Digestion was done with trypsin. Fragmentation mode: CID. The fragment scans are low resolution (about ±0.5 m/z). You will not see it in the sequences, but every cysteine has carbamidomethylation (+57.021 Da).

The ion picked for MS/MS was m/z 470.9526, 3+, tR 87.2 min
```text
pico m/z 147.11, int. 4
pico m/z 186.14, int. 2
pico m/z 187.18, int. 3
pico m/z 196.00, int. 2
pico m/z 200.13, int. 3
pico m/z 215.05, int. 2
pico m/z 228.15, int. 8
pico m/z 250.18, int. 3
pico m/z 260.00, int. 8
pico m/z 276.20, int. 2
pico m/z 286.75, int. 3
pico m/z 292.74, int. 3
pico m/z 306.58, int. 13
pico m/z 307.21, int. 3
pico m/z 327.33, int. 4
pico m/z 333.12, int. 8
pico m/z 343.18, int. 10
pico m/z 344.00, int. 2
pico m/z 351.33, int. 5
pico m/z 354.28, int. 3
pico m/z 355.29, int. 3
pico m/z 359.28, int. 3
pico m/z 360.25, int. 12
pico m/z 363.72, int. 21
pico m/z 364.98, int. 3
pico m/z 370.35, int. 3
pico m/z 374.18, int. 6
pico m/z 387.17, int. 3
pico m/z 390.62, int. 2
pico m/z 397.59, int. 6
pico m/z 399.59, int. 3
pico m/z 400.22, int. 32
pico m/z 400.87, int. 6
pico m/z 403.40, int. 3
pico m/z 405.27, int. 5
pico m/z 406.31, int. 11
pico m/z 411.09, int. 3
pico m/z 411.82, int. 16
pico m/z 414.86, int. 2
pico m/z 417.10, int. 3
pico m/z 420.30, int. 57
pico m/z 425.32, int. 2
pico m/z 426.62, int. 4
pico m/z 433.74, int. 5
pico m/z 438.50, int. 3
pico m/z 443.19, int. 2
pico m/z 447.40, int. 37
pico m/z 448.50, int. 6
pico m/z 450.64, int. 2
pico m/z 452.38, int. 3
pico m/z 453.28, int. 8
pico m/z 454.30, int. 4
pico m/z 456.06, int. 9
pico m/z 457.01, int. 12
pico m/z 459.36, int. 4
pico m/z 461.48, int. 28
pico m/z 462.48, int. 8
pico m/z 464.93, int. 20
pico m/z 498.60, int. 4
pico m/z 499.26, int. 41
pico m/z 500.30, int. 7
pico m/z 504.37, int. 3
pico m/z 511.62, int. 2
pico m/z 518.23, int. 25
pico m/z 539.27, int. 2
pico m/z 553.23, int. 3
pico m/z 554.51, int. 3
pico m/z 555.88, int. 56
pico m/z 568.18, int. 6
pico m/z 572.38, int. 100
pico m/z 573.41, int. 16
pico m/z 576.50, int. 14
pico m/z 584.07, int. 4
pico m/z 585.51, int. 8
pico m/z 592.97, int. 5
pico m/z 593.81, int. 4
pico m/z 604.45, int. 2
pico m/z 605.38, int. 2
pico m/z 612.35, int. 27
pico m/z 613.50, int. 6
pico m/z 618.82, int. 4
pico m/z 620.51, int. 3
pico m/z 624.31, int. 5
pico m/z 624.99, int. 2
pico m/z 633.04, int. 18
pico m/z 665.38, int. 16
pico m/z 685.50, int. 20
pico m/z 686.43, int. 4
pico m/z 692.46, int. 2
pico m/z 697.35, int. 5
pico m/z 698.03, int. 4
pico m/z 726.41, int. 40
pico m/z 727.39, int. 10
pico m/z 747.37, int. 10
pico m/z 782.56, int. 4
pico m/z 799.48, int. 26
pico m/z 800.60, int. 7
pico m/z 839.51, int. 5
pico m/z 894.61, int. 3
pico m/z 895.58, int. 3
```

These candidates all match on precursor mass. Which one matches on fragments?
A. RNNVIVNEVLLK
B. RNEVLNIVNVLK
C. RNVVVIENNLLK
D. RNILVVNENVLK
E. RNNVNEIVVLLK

The answer is B. Per candidate, the matched b and y ions number 6 for A, 21 for B, 9 for C, 6 for D and 9 for E.

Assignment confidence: confident
Assignments: 147.11: y1, 343.18: y6^2, 359.28: y3, 363.72: b6^2, 400.22: b3 or y7^2, 420.30: b7^2, 457.01: y8^2, 464.93: precursor-H2O^3, 499.26: b4, 500.30: b4 M+1, 572.38: y5, 573.41: y5 M+1, 576.50: b10^2, 612.35: b5, 613.50: b5 M+1, 633.04: b11^2, 685.50: y6, 686.43: y6 M+1, 726.41: b6, 727.39: b6 M+1, 799.48: y7, 800.60: y7 M+1, 839.51: b7